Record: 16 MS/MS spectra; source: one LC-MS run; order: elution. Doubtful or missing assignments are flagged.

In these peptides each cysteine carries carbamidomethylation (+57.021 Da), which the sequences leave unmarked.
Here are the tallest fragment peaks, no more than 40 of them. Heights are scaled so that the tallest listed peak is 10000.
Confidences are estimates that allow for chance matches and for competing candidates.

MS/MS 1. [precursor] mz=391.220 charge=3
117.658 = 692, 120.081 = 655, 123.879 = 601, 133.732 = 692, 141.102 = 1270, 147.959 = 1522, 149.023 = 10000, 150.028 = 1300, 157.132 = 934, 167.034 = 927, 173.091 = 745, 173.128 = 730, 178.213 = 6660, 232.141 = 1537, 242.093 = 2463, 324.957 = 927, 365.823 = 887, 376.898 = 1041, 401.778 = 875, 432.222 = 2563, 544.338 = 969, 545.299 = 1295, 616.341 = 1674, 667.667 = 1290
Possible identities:
1) DK[GG]VVALAEGR | probable, 90%
PTMs: a diglycine remnant of ubiquitin on K2 | Calculated mass: 1170.6357 Da | Cleavages seen: 4 of 9 | Protein: ADP-ribosylation factor GTPase-activating protein 1 (ARFGAP1, Q8N6T3) | Location: 113-122 | Organism: Homo sapiens | Neutral mass: 1170.638 Da | Residues the ladder does not order: D1-V4, A7-E8, G9-R10
Annotation:
* 232.141 = y2
* 432.222 = y4
* 545.299 = y5
* 616.341 = y6

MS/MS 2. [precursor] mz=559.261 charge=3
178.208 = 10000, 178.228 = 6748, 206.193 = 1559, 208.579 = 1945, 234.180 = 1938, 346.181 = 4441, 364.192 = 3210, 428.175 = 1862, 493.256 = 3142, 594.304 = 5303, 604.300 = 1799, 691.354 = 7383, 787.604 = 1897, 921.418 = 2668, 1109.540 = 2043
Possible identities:
1) SPK[GG]DNVDDPTGNFR | probable, 90%
PTMs: a diglycine remnant of ubiquitin on K3 | Calculated mass: 1674.7598 Da | Cleavages seen: 4 of 13 | Protein: Vesicular integral-membrane protein VIP36 (LMAN2, Q12907) | Location: 301-314 | Organism: Homo sapiens | Neutral mass: 1674.761 Da | Residues the ladder does not order: S1-V6, G11-R14
Annotation:
* 346.181 = y6 2+
* 493.256 = y4
* 594.304 = y5
* 691.354 = y6
* 921.418 = y8

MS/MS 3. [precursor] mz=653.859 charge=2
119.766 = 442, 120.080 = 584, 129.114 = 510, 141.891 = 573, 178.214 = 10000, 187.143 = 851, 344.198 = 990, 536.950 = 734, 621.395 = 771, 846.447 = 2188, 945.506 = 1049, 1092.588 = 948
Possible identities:
1) ITFVSK[GG]DINR | probable, 90%
PTMs: a diglycine remnant of ubiquitin on K6 | Calculated mass: 1305.7041 Da | Cleavages seen: 3 of 9 | Protein: Butyrophilin subfamily 2 member A2 (BTN2A2, Q8WVV5) | Location: 100-109 | Organism: Homo sapiens | Neutral mass: 1305.703 Da | Residues the ladder does not order: I1-T2, S5-R10
Annotation:
* 120.080 = immonium F
* 129.114 = immonium R
* 187.143 = a2
* 344.198 = b3-H2O
* 846.447 = y6
* 945.506 = y7
* 1092.588 = y8

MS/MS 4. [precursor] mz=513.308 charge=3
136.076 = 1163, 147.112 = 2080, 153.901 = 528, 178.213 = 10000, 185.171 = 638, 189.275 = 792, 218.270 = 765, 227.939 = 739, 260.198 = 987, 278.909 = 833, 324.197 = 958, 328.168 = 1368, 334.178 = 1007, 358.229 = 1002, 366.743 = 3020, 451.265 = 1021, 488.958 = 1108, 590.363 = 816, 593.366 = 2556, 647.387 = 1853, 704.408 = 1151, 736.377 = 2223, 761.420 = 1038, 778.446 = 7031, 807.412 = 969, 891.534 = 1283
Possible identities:
1) KIYK[GG]IGQGYLIK | favoured, 65%
2) K[GG]IYKIGQGYLIK | outside chance, 20%
Too few site-determining ions to place the modification firmly.
Protein: Large ribosomal subunit protein uL3 (RPL3, P39023) | Location: 283-294 | Organism: Homo sapiens | Neutral mass: 1536.902 Da
Annotation (best match):
* 136.076 = immonium Y
* 147.112 = y1
* 260.198 = y2
* 324.197 = b4 2+
* 334.178 = int. GYL
* 593.366 = y5
* 647.387 = b4
* 761.420 = y7-NH3
* 778.446 = y7
* 891.534 = y8

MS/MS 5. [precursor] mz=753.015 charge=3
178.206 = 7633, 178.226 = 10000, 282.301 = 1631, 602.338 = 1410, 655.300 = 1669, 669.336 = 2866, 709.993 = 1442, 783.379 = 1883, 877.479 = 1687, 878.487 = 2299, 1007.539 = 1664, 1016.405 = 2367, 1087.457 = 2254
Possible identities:
1) NYHSGNDVEAYEYLNK[GG]AR | probable, 90%
PTMs: a diglycine remnant of ubiquitin on K16 | Calculated mass: 2256.0196 Da | Cleavages seen: 5 of 17 | Protein: NEDD8 ultimate buster 1 (NUB1, Q9Y5A7) | Location: 350-367 | Organism: Homo sapiens | Neutral mass: 2256.023 Da | Residues the ladder does not order: N1-E9, Y13-L14, N15-R18
Annotation:
* 602.338 = y4
* 878.487 = y6
* 1007.539 = y7
* 1016.405 = b9
* 1087.457 = b10

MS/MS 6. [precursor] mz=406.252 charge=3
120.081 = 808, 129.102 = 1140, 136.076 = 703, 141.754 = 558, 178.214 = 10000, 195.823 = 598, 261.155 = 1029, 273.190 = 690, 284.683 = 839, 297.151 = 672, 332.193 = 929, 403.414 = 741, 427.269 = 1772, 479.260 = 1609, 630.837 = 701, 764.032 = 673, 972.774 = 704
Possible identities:
1) K[GG]AILVVFANK | probable, 90%
PTMs: a diglycine remnant of ubiquitin on K1 | Calculated mass: 1215.7339 Da | Cleavages seen: 4 of 9 | Protein: ADP-ribosylation factor-like protein 1 (ARL1, P40616) | Location: 118-127 | Organism: Homo sapiens | Neutral mass: 1215.734 Da | Residues the ladder does not order: K1-I3, L4-V6, N9-K10
Annotation:
* 120.081 = immonium F
* 129.102 = y1-H2O
* 261.155 = y2
* 297.151 = b2-NH3
* 332.193 = y3
* 427.269 = b3
* 479.260 = y4

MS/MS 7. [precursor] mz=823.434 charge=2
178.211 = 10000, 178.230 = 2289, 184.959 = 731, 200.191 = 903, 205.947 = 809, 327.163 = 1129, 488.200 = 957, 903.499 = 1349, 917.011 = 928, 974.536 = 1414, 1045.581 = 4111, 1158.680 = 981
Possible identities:
1) ESGVDIAAGNMLVK[GG]K | probable, 85%
PTMs: a diglycine remnant of ubiquitin on K14 | Calculated mass: 1644.8505 Da | Cleavages seen: 4 of 14 | Protein: Trifunctional purine biosynthetic protein adenosine-3 (GART, P22102) | Location: 439-453 | Organism: Homo sapiens | Neutral mass: 1644.853 Da | Residues the ladder does not order: E1-D5, G9-K15
Annotation:
* 488.200 = b5
* 903.499 = y7
* 974.536 = y8
* 1045.581 = y9
* 1158.680 = y10

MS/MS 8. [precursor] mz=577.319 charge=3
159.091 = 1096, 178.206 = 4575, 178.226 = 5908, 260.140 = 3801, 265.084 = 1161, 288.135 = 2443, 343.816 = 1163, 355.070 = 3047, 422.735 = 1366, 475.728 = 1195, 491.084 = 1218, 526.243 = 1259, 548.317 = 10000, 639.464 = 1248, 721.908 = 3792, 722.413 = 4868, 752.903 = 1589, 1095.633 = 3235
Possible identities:
1) TWFSIPEK[GG]NRPLK | uncertain, 55%
Neutral mass: 1728.935 Da
Annotation:
* 159.091 = immonium W
* 260.140 = a2
* 288.135 = b2
* 548.317 = y8 2+
* 721.908 = y11 2+
* 722.413 = y11 2+ iso1
* 1095.633 = y8

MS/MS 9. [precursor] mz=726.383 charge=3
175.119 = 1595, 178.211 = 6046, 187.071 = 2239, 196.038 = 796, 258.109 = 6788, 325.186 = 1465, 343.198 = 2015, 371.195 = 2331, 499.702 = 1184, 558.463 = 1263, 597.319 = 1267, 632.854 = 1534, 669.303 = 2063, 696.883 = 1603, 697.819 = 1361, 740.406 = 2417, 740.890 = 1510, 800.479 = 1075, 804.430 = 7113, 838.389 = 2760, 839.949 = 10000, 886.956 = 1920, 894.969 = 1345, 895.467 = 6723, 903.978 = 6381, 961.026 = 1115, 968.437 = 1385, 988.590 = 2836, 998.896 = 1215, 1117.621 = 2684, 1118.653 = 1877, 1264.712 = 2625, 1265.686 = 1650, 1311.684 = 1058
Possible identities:
1) ADALQAGASQFETSAAK[GG]LKR | uncertain, 60%
2) ADALQAGASQFETSAAKLK[GG]R | uncertain, 40%
Too few site-determining ions to place the modification firmly.
Neutral mass: 2176.127 Da
Annotation (best match):
* 175.119 = y1
* 187.071 = b2
* 258.109 = b3
* 343.198 = a4
* 371.195 = b4
* 632.854 = y10 2+
* 696.883 = y11 2+
* 740.406 = y12 2+
* 804.430 = y14 2+
* 839.949 = y15 2+
* 894.969 = y16-H2O 2+
* 895.467 = y16-NH3 2+
* 903.978 = y16 2+
* 988.590 = y8
* 1117.621 = y9
* 1264.712 = y10

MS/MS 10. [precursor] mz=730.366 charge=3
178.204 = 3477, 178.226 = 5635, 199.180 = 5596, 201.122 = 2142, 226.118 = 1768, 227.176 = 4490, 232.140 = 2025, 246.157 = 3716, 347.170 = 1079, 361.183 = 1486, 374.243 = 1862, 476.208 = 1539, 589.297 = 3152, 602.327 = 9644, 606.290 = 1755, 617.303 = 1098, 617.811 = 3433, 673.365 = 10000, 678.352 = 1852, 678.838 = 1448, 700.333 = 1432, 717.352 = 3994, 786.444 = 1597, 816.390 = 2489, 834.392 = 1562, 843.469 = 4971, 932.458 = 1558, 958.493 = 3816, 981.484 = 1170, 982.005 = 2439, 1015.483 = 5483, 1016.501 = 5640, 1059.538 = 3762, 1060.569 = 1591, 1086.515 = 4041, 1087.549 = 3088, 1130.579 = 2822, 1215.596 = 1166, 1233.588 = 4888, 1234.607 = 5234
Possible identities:
1) EVK[GG]YEAPQATDGLAGALDAR | secure, 99%
PTMs: a diglycine remnant of ubiquitin on K3 | Calculated mass: 2188.0760 Da | Cleavages seen: 10 of 19 | Protein: Target of Myb1 membrane trafficking protein (TOM1, O60784) | Location: 383-402 | Organism: Homo sapiens | Neutral mass: 2188.076 Da | Residues the ladder does not order: E1-A6, P7-Q8, G15-L17, A19-R20
Annotation:
* 201.122 = a2
* 246.157 = y2
* 361.183 = y3
* 602.327 = y6
* 606.290 = int. K[GG]YEA
* 617.303 = b4-NH3
* 673.365 = y7
* 678.352 = y14 2+
* 786.444 = y8
* 816.390 = b6-H2O
* 834.392 = b6
* 843.469 = y9
* 958.493 = y10
* 1059.538 = y11
* 1130.579 = y12

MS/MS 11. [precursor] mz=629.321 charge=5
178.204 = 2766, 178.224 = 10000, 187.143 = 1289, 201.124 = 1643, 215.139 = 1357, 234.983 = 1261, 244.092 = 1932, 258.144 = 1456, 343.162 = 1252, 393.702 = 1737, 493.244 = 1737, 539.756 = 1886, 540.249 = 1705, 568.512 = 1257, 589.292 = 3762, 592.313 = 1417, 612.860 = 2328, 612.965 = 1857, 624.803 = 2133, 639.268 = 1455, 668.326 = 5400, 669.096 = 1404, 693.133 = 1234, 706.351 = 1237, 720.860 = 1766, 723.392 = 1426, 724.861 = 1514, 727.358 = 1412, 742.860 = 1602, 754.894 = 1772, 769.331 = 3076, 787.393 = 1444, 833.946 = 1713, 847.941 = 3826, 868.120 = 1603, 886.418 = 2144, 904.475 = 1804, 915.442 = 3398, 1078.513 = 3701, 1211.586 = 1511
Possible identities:
1) GADINAPDK[GG]HHITPLLSAVYEGHVSCVK | probable, 90%
PTMs: a diglycine remnant of ubiquitin on K9 | Calculated mass: 3141.5666 Da | Cleavages seen: 11 of 27 | Protein: Myotrophin (MTPN, P58546) | Location: 58-85 | Organism: Homo sapiens | Neutral mass: 3141.569 Da | Residues the ladder does not order: G1-D3, I4-T13, P14-L15, G22-H23, S25-K28
Annotation:
* 187.143 = int. IT-CO
* 201.124 = int. LS
* 215.139 = int. IT
* 244.092 = b3
* 258.144 = int. SAV
* 343.162 = int. DIN
* 393.702 = y7 2+
* 493.244 = y4
* 539.756 = y9 2+
* 589.292 = y10 2+
* 592.313 = y5
* 624.803 = y11 2+
* 668.326 = y12 2+
* 724.861 = y13 2+
* 742.860 = b13 2+
* 847.941 = b15 2+
* 904.475 = b16 2+
* 915.442 = y8
* 1078.513 = y9

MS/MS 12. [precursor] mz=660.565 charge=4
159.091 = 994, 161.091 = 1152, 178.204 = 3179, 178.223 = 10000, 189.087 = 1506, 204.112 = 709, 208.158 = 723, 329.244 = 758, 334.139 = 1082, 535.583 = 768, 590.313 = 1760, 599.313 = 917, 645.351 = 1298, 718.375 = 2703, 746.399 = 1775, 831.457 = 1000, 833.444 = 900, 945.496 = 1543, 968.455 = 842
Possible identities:
1) TSYEEFTHK[GG]DGVWNLQNEVTK | probable, 90%
PTMs: a diglycine remnant of ubiquitin on K9 | Calculated mass: 2638.2300 Da | Cleavages seen: 5 of 20 | Protein: Pre-mRNA-processing-splicing factor 8 (PRPF8, Q6P2Q9) | Location: 1202-1222 | Organism: Homo sapiens | Neutral mass: 2638.231 Da | Residues the ladder does not order: T1-S2, Y3-W13, N17-K21
Annotation:
* 159.091 = immonium W
* 161.091 = a2
* 189.087 = b2
* 334.139 = b3-H2O
* 590.313 = y5
* 718.375 = y6
* 831.457 = y7
* 945.496 = y8

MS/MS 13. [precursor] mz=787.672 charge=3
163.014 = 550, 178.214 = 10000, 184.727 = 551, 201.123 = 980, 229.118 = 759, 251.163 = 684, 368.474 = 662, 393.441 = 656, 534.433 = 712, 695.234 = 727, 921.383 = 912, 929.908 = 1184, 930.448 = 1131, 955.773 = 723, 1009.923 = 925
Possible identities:
1) VENCPDELYDIM[Oxidation]K[GG]MCWK | outside chance, 30%
2) VENCPDELYDIMK[GG]M[Oxidation]CWK | outside chance, 30%
Too few site-determining ions to place the modification firmly.
Neutral mass: 2359.994 Da
Annotation (best match):
* 201.123 = a2
* 229.118 = b2
* 921.383 = y13-NH3 2+
* 929.908 = y13 2+
* 1009.923 = y14 2+

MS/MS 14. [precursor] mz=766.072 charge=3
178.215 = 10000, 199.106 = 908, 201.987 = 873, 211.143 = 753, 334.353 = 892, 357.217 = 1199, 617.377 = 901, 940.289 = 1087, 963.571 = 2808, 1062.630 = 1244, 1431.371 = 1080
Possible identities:
1) AALTFLQDENMVSFIK[GG]GGIK | uncertain, 55%
2) AALTFLQDENMVSFIKGGIK[GG] | outside chance, 5%
Too few site-determining ions to place the modification firmly.
Neutral mass: 2295.194 Da
Annotation (best match):
* 357.217 = b4
* 617.377 = b6
* 963.571 = y8
* 1062.630 = y9

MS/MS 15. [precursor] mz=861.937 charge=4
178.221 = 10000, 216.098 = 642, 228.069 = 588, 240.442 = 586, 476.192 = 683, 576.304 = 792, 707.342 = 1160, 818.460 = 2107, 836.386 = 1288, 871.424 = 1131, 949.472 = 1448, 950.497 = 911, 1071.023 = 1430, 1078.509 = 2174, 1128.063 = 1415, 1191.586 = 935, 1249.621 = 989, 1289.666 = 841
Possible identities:
1) IVK[GG]PNGEKPDEFESGISQALLELEMNSDLK | uncertain, 50%
2) IVKPNGEK[GG]PDEFESGISQALLELEMNSDLK | outside chance, 35%
Too few site-determining ions to place the modification firmly.
Protein: Small ribosomal subunit protein eS7 (RPS7, P62081) | Location: 8-37 | Organism: Homo sapiens | Neutral mass: 3443.719 Da
Annotation (best match):
* 576.304 = y5
* 707.342 = y6
* 836.386 = y7
* 871.424 = b15 2+
* 949.472 = y8
* 1071.023 = b19 2+
* 1078.509 = y9
* 1191.586 = y10

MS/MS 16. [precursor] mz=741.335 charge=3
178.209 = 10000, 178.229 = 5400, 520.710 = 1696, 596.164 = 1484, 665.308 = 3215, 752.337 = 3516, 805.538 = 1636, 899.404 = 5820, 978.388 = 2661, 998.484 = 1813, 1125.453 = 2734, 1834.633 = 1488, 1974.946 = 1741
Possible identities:
1) EACPELDYFVVFSSVSCGR | probable, 90%
PTMs: only the fixed ones | Calculated mass: 2220.9820 Da | Cleavages seen: 6 of 18 | Protein: Fatty acid synthase (FASN, P49327) | Location: 2008-2026 | Organism: Homo sapiens | Neutral mass: 2220.983 Da | Residues the ladder does not order: E1-Y8, S14-R19
Annotation:
* 665.308 = y6
* 752.337 = y7
* 899.404 = y8
* 978.388 = b8
* 998.484 = y9
* 1125.453 = b9

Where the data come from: The sample is from Homo sapiens. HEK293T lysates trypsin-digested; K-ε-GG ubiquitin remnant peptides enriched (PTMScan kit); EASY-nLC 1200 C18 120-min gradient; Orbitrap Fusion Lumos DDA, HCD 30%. Sample conditions: strain: HEK293T; material: cells; extract: K-ε-GG ubiquitin remnant peptide enrichment. Protease for the digest: trypsin. Acquisition details: instrument Orbitrap Fusion Lumos, fragmentation HCD.